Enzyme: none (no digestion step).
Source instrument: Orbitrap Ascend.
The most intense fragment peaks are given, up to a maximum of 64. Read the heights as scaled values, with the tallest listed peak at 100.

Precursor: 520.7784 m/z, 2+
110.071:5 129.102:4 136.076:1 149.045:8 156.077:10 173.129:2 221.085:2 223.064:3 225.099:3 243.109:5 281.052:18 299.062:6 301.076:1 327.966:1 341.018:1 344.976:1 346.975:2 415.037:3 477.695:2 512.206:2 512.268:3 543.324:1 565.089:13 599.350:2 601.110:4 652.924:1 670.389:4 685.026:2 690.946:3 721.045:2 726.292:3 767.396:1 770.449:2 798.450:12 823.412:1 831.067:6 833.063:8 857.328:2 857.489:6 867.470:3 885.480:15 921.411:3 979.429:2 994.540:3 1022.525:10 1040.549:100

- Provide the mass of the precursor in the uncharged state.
  Neutral mass: 1039.542 Da; formula: (m/z − 1.00728) × 2.

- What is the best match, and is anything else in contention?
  {"SIREIAQSH": 0.99}

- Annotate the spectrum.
  y1 156.08
y2 243.11
b5 599.35
b6 670.39
b7 798.45
b8 885.48
y2-H2O 225.10
y7-NH3 823.41
b8-H2O 867.47
a2 173.13
a7 770.45
a8 857.49
prec-NH3²⁺ 512.27
prec 1040.55
immonium H 110.07

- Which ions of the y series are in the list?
  y1 and y2.